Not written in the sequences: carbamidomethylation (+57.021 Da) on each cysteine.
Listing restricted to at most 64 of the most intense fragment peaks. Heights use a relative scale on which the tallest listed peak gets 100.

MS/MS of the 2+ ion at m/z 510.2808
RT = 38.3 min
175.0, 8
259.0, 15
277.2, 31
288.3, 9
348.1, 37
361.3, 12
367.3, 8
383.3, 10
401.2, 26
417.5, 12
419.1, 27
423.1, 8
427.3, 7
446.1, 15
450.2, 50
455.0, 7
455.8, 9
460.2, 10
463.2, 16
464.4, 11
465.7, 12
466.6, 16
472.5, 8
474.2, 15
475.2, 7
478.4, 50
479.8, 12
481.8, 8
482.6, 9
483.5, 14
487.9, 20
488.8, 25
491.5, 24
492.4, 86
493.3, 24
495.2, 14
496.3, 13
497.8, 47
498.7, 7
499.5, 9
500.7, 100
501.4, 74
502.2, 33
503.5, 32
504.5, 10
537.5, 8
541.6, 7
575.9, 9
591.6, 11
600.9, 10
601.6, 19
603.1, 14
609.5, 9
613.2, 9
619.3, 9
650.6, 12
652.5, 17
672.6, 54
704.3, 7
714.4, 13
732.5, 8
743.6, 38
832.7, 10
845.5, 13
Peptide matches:
* M(+15.99)EAATVLLR (high)
Mods: oxidation on M1; Molecular formula: C43H78N12O14S; Calculated mass: 1018.5481 Da; Precursor error: -1.0 ppm; Intensity explained: 31%; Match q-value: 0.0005; From protein: Clathrin heavy chain (Tb10.70.0830, Q38B01); Protein positions: 1093-1101; Organism: Trypanosoma brucei
Peaks accounted for:
175.0, 8 y1
259.0, 15 b2-H2O
277.2, 31 b2
288.3, 9 y2
348.1, 37 b3
361.3, 12 none
367.3, 8 none
383.3, 10 y3-H2O
401.2, 26 y3 or b4-H2O
417.5, 12 none
419.1, 27 b4
423.1, 8 none
427.3, 7 none
446.1, 15 none
450.2, 50 none
455.0, 7 none
455.8, 9 none
460.2, 10 none
463.2, 16 none
464.4, 11 none
465.7, 12 none
466.6, 16 none
472.5, 8 none
474.2, 15 none
475.2, 7 none
478.4, 50 none
479.8, 12 none
481.8, 8 none
482.6, 9 none
483.5, 14 none
487.9, 20 none
488.8, 25 none
491.5, 24 none
492.4, 86 none
493.3, 24 none
495.2, 14 none
496.3, 13 none
497.8, 47 none
498.7, 7 none
499.5, 9 none
500.7, 100 none
501.4, 74 prec-H2O++
502.2, 33 none
503.5, 32 none
504.5, 10 none
537.5, 8 none
541.6, 7 none
575.9, 9 none
591.6, 11 none
600.9, 10 none
601.6, 19 y5
603.1, 14 none
609.5, 9 none
613.2, 9 none
619.3, 9 b6
650.6, 12 none
652.5, 17 none
672.6, 54 y6
704.3, 7 none
714.4, 13 b7-H2O
732.5, 8 b7
743.6, 38 y7
832.7, 10 none
845.5, 13 b8

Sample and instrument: The sample under study is from Trypanosoma brucei. Recorded for this sample: material: bloodstream-form cells, affinity-purified protein complexes; extract: tandem affinity purification eluate. The proteins had been digested by trypsin. The spectra come from LTQ Orbitrap, and fragmentation was by CID. The fragment scans are low resolution (about ±0.5 m/z).